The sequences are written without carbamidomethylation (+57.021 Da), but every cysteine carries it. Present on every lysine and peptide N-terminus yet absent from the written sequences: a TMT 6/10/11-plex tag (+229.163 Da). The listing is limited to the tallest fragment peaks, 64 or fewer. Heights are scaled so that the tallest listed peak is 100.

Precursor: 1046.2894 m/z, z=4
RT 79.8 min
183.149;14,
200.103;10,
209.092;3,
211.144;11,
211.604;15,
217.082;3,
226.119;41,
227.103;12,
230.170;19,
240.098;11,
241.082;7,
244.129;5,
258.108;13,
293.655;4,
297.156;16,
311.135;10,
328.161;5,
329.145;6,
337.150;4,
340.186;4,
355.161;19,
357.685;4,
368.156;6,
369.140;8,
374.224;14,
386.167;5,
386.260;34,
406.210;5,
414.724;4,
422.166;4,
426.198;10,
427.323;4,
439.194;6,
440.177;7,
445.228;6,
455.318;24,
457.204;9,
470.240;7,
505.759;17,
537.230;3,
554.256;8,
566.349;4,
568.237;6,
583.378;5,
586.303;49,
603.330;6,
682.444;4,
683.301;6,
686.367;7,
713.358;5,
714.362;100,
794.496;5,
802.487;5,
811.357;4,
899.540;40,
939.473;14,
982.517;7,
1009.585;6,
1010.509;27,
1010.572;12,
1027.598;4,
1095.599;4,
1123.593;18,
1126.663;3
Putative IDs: {"GSPDQPQALPLPEQAQEQAQEQAQEQVQPKPLES": "high"}
Monoisotopic mass: 4181.1282 Da; Bond coverage: 11 of 33; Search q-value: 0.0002; Organism: Mus musculus; Order not shown by the fragments: G1-S2, P3-D4, P6-Q7, P10-Q26, P31-S34
Fragment annotation: 217.082 is y2-H2O | 230.170 is whole tag | 297.156 is int PQA | 311.135 is int EQA-H2O | 328.161 is int QAQ | 329.145 is int EQA | 337.150 is int PEQ-H2O | 340.186 is int LPE | 355.161 is int PEQ | 368.156 is int QEQ-H2O | 374.224 is b2 | 386.167 is int QEQ | 426.198 is int PEQA | 445.228 is y4 | 457.204 is int EQAQ | 554.256 is int PEQAQ | 583.378 is int QPK | 586.303 is b4 | 682.444 is int VQPK | 683.301 is int PEQAQE | 686.367 is a5 | 714.362 is b5 | 794.496 is int PKPLE | 802.487 is y5 | 899.540 is y6 | 939.473 is b7 | 982.517 is a8 | 1009.585 is y7-H2O | 1010.509 is b8 | 1010.572 is y7-NH3 | 1027.598 is y7 | 1095.599 is a9 | 1123.593 is b9 | 1126.663 is y8

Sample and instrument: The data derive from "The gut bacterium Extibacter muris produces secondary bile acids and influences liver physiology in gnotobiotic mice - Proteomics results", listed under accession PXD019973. Taxonomy: Mus musculus. Recorded for this sample: material: liver. For digestion, trypsin was used. Instrument used: Q Exactive HF.